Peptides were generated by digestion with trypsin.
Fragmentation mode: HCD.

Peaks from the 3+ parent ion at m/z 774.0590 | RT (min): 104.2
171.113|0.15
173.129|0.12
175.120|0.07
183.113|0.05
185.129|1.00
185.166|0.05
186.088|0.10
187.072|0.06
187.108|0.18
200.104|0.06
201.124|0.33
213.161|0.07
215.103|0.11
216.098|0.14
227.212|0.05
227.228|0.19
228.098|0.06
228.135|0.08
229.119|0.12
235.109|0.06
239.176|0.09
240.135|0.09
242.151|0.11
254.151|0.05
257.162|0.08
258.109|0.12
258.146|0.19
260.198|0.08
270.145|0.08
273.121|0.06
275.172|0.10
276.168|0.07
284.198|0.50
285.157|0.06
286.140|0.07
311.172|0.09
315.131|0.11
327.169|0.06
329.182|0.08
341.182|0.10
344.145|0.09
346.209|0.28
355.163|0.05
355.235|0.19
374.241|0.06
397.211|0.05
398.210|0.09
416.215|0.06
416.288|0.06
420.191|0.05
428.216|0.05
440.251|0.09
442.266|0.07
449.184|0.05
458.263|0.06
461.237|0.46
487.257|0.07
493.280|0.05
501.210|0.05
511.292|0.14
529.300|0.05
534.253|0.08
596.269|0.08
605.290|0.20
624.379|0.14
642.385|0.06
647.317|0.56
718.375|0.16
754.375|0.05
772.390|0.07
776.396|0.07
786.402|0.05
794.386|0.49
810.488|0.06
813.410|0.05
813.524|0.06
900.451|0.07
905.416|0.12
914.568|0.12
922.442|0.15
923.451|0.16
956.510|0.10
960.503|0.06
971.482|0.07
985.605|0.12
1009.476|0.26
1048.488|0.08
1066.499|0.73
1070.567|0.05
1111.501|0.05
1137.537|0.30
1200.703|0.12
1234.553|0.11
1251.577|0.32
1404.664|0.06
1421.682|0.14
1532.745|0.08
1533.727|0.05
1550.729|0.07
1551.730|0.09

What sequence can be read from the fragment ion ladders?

With a charge of 3+, the precursor at m/z 774.0590 amounts to 2319.155 Da as a neutral molecule.

y ladder from the C-terminus, baseline water + proton = 19.018:
y2 275.172: +256.154 = maybe K + Q; order not shown
y3 346.209: +71.037 = A
y4 461.237: +115.028 = D
y5 647.317: +186.080 = W
y6 794.386: +147.069 = F
y7 922.442: +128.056 = Q
y8 1009.476: +87.034 = S
y9 1066.499: +57.023 = G
y10 1137.537: +71.038 = A
y11 1251.577: +114.040 = N
y13 1421.682: +170.105 = maybe A + V, or G + L/I; order not shown
y14 1550.729: +129.047 = E
Step from the final y ion to the whole peptide (MH+): 769.43 = an unresolved gap

b series, reading in from the N-terminus, initial value a proton (1.007):
b2 185.129: +184.122 = maybe A + L/I; order not shown
b3 284.198: +99.069 = V
b4 355.235: +71.037 = A
b5 442.266: +87.031 = S
b6 529.300: +87.034 = S
b7 642.385: +113.085 = L/I
b ion 956.510: +314.125 = maybe Q + W; order not shown

Given the precursor mass, the b ion at 642.385 and the y ion at 1550.729 break bonds that are 128.06 apart: Q
Given the precursor mass, the b ion at 956.510 and the y ion at 1421.682 break bonds that are 57.02 apart: G
Given the precursor mass, the b ion at 956.510 and the y ion at 1251.577 break bonds that are 113.08 apart: L/I

These singly charged ions give only part of the sequence: [184.122]VASSLQEGLNAGSQFWDA[256.154]. Read L as L or I.

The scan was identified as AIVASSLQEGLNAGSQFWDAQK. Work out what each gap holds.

184.122: AI, 184.121 by calculation
256.154: QK, 256.154 by calculation
Peptide mass: 2319.150 Da (calculated).

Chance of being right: 0.99
Marked peaks: y2 +QK = 275.172, y3 +A = 346.209, y4 +D = 461.237, y5 +W = 647.317, y6 +F = 794.386, y7 +Q = 922.442, y8 +S = 1009.476, y9 +G = 1066.499, y10 +A = 1137.537, y11 +N = 1251.577, y13 +GL = 1421.682, y14 +E = 1550.729, b2 +AI = 185.129, b3 +V = 284.198, b4 +A = 355.235, b5 +S = 442.266, b6 +S = 529.300, b7 +L = 642.385, b10 +QEG = 956.510, y2-H2O = 257.162, y2-NH3 = 258.146, y3-NH3 = 329.182, y7-NH3 = 905.416, y9-H2O = 1048.488, y11-NH3 = 1234.553, y13-NH3 = 1404.664, b6-H2O = 511.292, b7-H2O = 624.379, int(VA) = 171.113, int(SL-CO) = 173.129, int(SL-H2O) = 183.113, int(IV-CO) = 185.166, int(NA) = 186.088, int(EG) = 187.072, int(AQ) = 200.104, int(SL) = 201.124, int(IV) = 213.161, int(SQ) = 216.098, int(LN) = 228.135, int(LQ) = 242.151, int(QE) = 258.109, int(GSQ) = 273.121, int(GLN) = 285.157, int(QEG) = 315.131, int(SSLQ) = 416.215, int(GSQF) = 420.191, int(LQEG) = 428.216, int(FWD) = 449.184, int(WDAQ) = 501.210, y7 iso1 = 923.451, y14 iso1 = 1551.730